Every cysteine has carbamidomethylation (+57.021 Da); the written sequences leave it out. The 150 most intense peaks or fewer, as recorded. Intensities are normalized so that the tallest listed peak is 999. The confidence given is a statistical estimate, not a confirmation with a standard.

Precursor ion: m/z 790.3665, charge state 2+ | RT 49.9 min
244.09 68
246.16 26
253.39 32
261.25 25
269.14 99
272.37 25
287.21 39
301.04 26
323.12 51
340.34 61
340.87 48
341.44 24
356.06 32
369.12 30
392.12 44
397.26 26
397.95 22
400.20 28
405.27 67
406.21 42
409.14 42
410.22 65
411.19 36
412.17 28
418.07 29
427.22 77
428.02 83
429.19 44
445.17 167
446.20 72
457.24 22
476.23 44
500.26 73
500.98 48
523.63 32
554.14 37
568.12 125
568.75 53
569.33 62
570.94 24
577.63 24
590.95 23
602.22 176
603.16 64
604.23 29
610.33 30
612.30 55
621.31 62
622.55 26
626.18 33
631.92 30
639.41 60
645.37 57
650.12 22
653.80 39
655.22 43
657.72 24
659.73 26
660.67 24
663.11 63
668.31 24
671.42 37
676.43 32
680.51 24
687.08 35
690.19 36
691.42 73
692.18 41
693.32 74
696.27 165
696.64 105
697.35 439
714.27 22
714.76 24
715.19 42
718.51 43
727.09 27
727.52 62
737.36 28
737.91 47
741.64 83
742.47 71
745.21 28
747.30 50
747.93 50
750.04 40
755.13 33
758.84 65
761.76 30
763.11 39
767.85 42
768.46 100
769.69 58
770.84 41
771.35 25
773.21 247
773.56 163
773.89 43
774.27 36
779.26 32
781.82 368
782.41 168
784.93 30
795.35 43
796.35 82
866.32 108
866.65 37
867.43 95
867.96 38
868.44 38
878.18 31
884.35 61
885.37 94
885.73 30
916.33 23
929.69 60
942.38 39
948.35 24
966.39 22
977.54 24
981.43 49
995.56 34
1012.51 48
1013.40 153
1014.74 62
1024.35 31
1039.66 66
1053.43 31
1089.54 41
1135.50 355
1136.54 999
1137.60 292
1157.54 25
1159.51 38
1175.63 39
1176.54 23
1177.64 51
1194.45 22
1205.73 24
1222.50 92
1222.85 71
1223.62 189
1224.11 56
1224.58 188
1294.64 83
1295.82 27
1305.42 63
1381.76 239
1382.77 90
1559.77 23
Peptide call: AQSASPGDAVGAYETR, 99%
PTMs: none; Formula: C65H102N20O26; Calculated monoisotopic mass: 1578.7274 Da; Intensity explained: 15%; Source protein: Uncharacterized protein (AB1Y20_018037, A0AB34JP72); Residues: 148-163; Species: Prymnesium parvum
Assignments: b(3)-H2O = 269.14, b(5)-H2O = 427.22, b(5)-NH3 = 428.02, b(5) = 445.17, y(4) = 568.12, y(6) = 696.27, b(8) = 714.27, y(7) = 795.35, y(8) or b(10)-H2O = 866.32, b(10) = 884.35, y(9) = 981.43, b(12) = 1012.51, y(11) = 1135.50, b(13)-H2O = 1157.54, y(12) = 1222.50

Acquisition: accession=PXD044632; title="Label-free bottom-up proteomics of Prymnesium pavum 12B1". Organism: Prymnesium parvum. The sample: strain: 12B1; material: lyophilized cell pellet; extract: tryptic peptides (urea/SDS lysate). The protease used was trypsin. Mass spectrometer Orbitrap Fusion, fragmentation CID. Low-resolution MS/MS; allow 0.5 m/z on fragment masses.